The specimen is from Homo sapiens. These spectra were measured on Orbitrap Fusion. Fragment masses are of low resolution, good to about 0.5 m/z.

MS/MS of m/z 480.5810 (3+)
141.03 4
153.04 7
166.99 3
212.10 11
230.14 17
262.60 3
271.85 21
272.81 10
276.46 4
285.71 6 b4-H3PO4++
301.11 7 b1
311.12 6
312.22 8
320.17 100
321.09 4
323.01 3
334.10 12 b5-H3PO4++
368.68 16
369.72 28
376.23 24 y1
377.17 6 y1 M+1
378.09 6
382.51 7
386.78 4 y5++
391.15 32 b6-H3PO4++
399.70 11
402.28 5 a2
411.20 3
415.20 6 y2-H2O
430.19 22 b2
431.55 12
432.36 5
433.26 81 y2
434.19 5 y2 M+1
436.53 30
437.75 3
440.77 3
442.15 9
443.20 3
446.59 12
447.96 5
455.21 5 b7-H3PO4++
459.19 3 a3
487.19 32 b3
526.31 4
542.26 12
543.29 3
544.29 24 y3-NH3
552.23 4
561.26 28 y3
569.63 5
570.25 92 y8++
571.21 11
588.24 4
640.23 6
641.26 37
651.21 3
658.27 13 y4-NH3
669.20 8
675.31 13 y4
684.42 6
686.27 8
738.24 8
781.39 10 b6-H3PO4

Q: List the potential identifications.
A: [TMT6plex]-AEGT[Phospho]PNQGK[TMT6plex]
Confidence: secure
Other contenders: none close

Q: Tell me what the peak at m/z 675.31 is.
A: The annotation at m/z 675.31 is y4, which stands for the last 4 residues (NQGK), charge 1+.

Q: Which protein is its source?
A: Ribosome-binding protein 1 (RRBP1, Q9P2E9), residues 222 to 230.

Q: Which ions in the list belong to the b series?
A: b1, b2 and b3.